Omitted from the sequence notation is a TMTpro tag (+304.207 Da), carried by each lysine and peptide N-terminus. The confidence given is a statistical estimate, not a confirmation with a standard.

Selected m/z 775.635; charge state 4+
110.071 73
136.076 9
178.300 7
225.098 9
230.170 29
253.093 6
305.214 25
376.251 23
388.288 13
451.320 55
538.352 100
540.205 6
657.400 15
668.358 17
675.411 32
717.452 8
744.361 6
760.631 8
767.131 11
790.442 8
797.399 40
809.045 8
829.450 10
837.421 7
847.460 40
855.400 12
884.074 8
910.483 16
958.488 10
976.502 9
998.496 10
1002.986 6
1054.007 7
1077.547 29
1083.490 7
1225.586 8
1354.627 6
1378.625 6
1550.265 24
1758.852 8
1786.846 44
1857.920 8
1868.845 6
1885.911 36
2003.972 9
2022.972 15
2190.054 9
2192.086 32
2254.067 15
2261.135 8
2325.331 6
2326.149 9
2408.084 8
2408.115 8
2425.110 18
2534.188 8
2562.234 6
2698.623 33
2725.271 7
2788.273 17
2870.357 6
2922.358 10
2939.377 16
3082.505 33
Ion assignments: 451.32 (y(1) +K), 538.35 (y(2) +S), 675.41 (y(3) +H), 790.44 (y(4) +D), 847.46 (y(5) +G), 976.50 (y(6) +E), 1077.55 (y(7) +T), 2003.97 (y(14)), 2190.05 (y(16) +AD), 376.25 (b(1) +A), 668.36 (b(3) +YE), 797.40 (b(4) +E), 910.48 (b(5) +I), 1225.59 (b(8) +ADE), 1354.63 (b(9) +E), 1786.85 (b(12) +RFE), 1885.91 (b(13) +V), 2022.97 (b(14) +H), 2425.11 (b(18)), 809.05 (b(18)(3+)), 657.40 (y(3)-H2O), 829.45 (y(5)-H2O), 958.49 (y(6)-H2O), 1857.92 (y(13)-NH3), 1002.99 (b(14)-H2O(2+)), 1054.01 (b(15)-NH3(2+)), 2408.08 (b(18)-NH3), 1758.85 (a(12)), 1550.27 (precursor(2+)), 225.10 (int(HS)), 253.09 (int(DH)), 110.07 (H immonium), 136.08 (Y immonium), 305.21 (cleaved tag)
Call: AYEEIADEERFEVHTEGDHSK - 0.99
Mods: only the fixed ones
Chemical formula: C122[13C]14H205N31[15N]4O47
Calculated monoisotopic mass: 3098.5078 Da
Share of listed intensity explained: 68%
Bonds covered: 16 of 20
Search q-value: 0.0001
Source protein: Myomesin 2 (Myom2, Q14BI5)
Residues: 946-966
Neutral mass: 3098.511 Da
Order not fixed by the main ion series: Y2-E3, A6-D7, R10-E12

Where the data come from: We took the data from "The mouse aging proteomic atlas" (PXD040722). The biological material was derived from Mus musculus. Sample details: strain: C57BL/6J; genotype: wild type; mixed in run: ages 6, 15, 24 and 30 months. Protease for the digest: trypsin. The instrument was Orbitrap Fusion Lumos.